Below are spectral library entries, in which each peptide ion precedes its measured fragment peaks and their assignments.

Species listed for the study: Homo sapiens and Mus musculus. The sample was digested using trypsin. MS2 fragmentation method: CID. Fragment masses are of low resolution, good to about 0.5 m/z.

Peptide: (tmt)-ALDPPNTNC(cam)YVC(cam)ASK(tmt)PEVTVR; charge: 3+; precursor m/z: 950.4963
[288.2, 127] [301.2, 175] [386.2, 209](a2) [414.1, 338](b2) [416.3, 100] [432.4, 109] [474.3, 184] [515.1, 113]
[516.7, 111] [528.1, 226] [529.1, 5371](b3) [530.2, 858](b3 iso1) [530.9, 130] [607.3, 178] [615.3, 177] [634.0, 108]
[663.2, 177] [688.6, 176] [700.3, 544](y6) [701.3, 175](y6 iso1) [727.3, 151] [737.9, 150] [755.3, 204] [756.2, 178]
[757.3, 119] [774.8, 150] [848.9, 150] [853.8, 105] [882.7, 133] [887.7, 101] [888.9, 123] [899.5, 247](y13 2+)
[900.4, 116] [901.4, 213] [904.5, 136] [909.8, 142] [918.1, 170] [926.3, 109] [927.4, 136] [929.1, 107]
[932.5, 338] [933.4, 103] [935.6, 288] [939.1, 126] [999.5, 170] [1000.4, 198] [1007.0, 133] [1057.6, 125]
[1064.2, 378](y16 2+) [1068.0, 109] [1072.3, 116] [1075.4, 337](b15 2+) [1076.1, 329] [1112.3, 159] [1113.2, 503] [1115.3, 166]
[1116.1, 150] [1139.3, 212] [1143.3, 103] [1144.3, 575] [1145.7, 305] [1152.3, 1736](y18-H2O 2+ or y18-NH3 2+) [1153.7, 169] [1160.8, 8682]
[1161.5, 10000](y18 2+) [1162.6, 539] [1163.5, 400] [1172.2, 150] [1173.2, 118] [1188.9, 112] [1209.8, 107] [1215.5, 121]
[1218.9, 208](y19 2+) [1224.7, 109] [1238.2, 118] [1245.3, 110] [1285.2, 120] [1286.2, 133] [1289.8, 108] [1310.7, 266]
[1311.7, 133] [1329.2, 145] [1337.7, 182] [1346.2, 206] [1347.4, 395] [1348.3, 206] [1359.5, 103] [1375.3, 107]
[1376.4, 198] [1384.2, 120] [1385.2, 150] [1474.4, 132] [1475.5, 102] [1483.1, 104] [1621.5, 227] [1622.3, 112]
Chance of being right: 99%

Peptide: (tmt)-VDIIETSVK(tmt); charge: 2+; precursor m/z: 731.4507
[230.1, 2429] [329.1, 1216](b1) [376.1, 9868](y1) [377.1, 1654](y1 iso1) [389.2, 1032] [444.2, 9727](b2) [445.1, 2588](b2 iso1) [463.2, 1155]
[475.1, 1057](y2) [477.4, 1305] [516.0, 1833] [534.2, 4817] [535.2, 1799] [542.3, 922] [557.3, 3940](b3) [558.4, 936](b3 iso1)
[562.3, 2252](y3) [563.4, 1085](y3 iso1) [600.5, 1388] [601.4, 947] [609.1, 1105] [618.6, 2466] [634.4, 1533] [644.4, 1388]
[645.5, 994] [652.9, 1053] [662.2, 1958] [663.4, 5327](y4) [664.4, 1790](y4 iso1) [665.3, 2148] [666.1, 3105] [670.2, 3257](b4)
[671.2, 1536](b4 iso1) [687.0, 968] [691.5, 1211] [692.2, 4670] [693.3, 1444] [698.4, 1368] [699.1, 3076] [699.8, 9814]
[701.1, 7021] [701.9, 1482] [703.6, 1848] [704.8, 1984] [708.8, 1663] [709.8, 3940] [713.5, 2125] [715.4, 2063]
[716.5, 2732] [719.3, 10000] [720.8, 2031] [722.0, 3721](prec-H2O 2+) [722.8, 2502] [724.0, 1321] [725.6, 1595] [745.6, 1075]
[757.1, 1450] [765.9, 8281] [771.3, 1051] [774.4, 1312](y5-H2O) [787.1, 1187] [792.4, 9424](y5) [794.5, 1459] [795.5, 1199]
[799.4, 4717](b5) [800.7, 1346] [809.1, 1025] [811.5, 1025] [819.2, 1152] [820.4, 1281] [829.5, 4658] [830.4, 1893]
[840.6, 1183] [858.2, 1218] [859.0, 1086] [862.1, 2090] [863.2, 1220] [864.0, 1278] [865.3, 5078] [887.3, 1104]
[898.9, 1340] [900.2, 2698] [901.2, 1871] [905.5, 5078](y6) [908.6, 4473] [909.6, 3193] [916.4, 1375] [917.3, 936]
[922.7, 939] [987.1, 1616] [1018.4, 6138](y7) [1019.4, 4180](y7 iso1) [1068.5, 3032](b8-H2O) [1133.4, 3252](y8) [1303.5, 1782] [1304.4, 4006]
[1305.5, 2527] [1306.4, 1989] [1307.4, 3208] [1308.5, 1177]
Chance of being right: 99%

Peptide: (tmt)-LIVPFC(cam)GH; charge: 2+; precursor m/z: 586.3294
[213.1, 1698](y2) [230.3, 964] [294.8, 471] [315.3, 425] [326.9, 782] [343.2, 1543](b1) [368.6, 898] [373.0, 1394](y3)
[376.3, 2161] [377.3, 427] [423.2, 384] [428.5, 519] [444.3, 447] [454.4, 442] [456.2, 1891](b2) [463.2, 558]
[473.3, 961] [474.6, 318] [480.1, 363] [484.6, 343] [489.2, 923] [499.3, 471] [507.1, 495] [509.0, 335]
[510.1, 366] [521.3, 645] [527.4, 789] [528.8, 368] [531.8, 473] [533.1, 319] [537.5, 400] [539.9, 912]
[541.0, 430] [542.5, 359] [548.3, 512] [550.0, 460] [550.8, 1266] [552.5, 378] [554.3, 929] [555.3, 10000](b3)
[556.5, 1515] [557.9, 538] [559.8, 430] [560.7, 458] [563.3, 3047] [565.6, 637] [568.4, 1655] [570.2, 2542]
[571.2, 853] [572.1, 894] [574.3, 1036] [576.7, 710] [577.6, 9106](prec-H2O 2+) [578.7, 707] [580.5, 876] [581.7, 678]
[593.2, 641] [600.0, 427] [605.7, 338] [611.5, 338] [617.1, 6377](y5) [618.1, 984](y5 iso1) [634.4, 340](b4-H2O) [642.0, 753]
[644.2, 468] [650.7, 323] [655.9, 558] [657.0, 424] [682.5, 370] [685.9, 544] [691.0, 1754] [692.1, 436]
[693.1, 846] [698.7, 407] [716.2, 720](y6) [729.4, 323] [735.6, 406] [737.9, 377] [749.3, 334] [771.5, 411]
[775.6, 506] [799.4, 1576](b5) [800.3, 1681] [821.4, 353] [825.0, 518] [825.7, 335] [829.4, 576](y7) [830.5, 334](y7 iso1)
[868.6, 317] [905.4, 410] [925.3, 338] [926.4, 414] [927.2, 869] [928.0, 336] [942.3, 425] [959.5, 3264](b6)
[960.3, 1305](b6 iso1) [1015.4, 518] [1016.4, 6250](b7) [1017.7, 1443]
Chance of being right: 98%

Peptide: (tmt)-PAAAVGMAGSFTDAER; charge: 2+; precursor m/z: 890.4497
[375.3, 3997](y3) [376.2, 1334](y3 iso1) [398.0, 1761](b2) [398.9, 1692] [400.4, 1190] [468.9, 5469](b3) [471.3, 1399] [540.3, 8174](b4)
[541.3, 2439](b4 iso1) [611.9, 1548] [621.1, 2632] [639.4, 5059](b5) [640.2, 2377] [688.4, 1661] [689.7, 1943] [692.3, 1214]
[696.5, 3484](b6) [697.1, 1508] [744.9, 1151] [752.1, 1378] [785.2, 1429] [794.8, 1274] [817.4, 1180] [820.8, 1159]
[825.6, 1285] [826.5, 2686] [827.6, 4910](b7) [830.3, 1198] [834.4, 2152] [835.8, 2122] [845.6, 1177] [849.2, 1462]
[849.9, 1898] [851.1, 1482] [854.1, 1757] [854.7, 2566] [855.4, 2996] [856.0, 1447] [858.3, 2747] [859.0, 4141]
[860.1, 2281] [861.3, 1349] [863.6, 1627] [864.8, 1423] [868.7, 2133] [869.6, 2615] [870.8, 1593] [872.1, 3557]
[872.9, 10000] [874.1, 1681] [875.0, 1586] [878.6, 2252] [881.3, 5884](prec-H2O 2+) [882.2, 3403] [898.4, 1887](b8) [916.1, 1418]
[934.5, 1239] [937.0, 1501] [954.4, 1786] [955.5, 1472] [967.7, 1470] [985.5, 1869] [994.8, 1680] [1026.9, 1378]
[1037.7, 1192] [1039.4, 1445] [1042.1, 1141] [1076.9, 1162] [1084.5, 2479](y10) [1086.7, 1219] [1089.5, 1649] [1118.9, 2981]
[1124.8, 1142] [1141.4, 8018](y11) [1142.5, 3831](y11 iso1) [1160.0, 1708] [1169.6, 1416] [1176.8, 1351] [1240.3, 6528](y12) [1241.3, 4158](y12 iso1)
[1243.0, 1327] [1255.2, 1725] [1291.1, 1382] [1310.3, 1287] [1311.1, 3936](y13) [1312.2, 2756](y13 iso1) [1382.4, 2737](y14) [1383.3, 1427](y14 iso1)
[1387.4, 1412] [1405.4, 6821](b13) [1406.3, 3496](b13 iso1) [1453.3, 1731] [1504.7, 1175] [1551.0, 2300] [1551.6, 1467] [1606.4, 1451]
[1607.9, 1285] [1622.3, 1348] [1623.4, 1929] [1625.3, 2352]
Chance of being right: 99%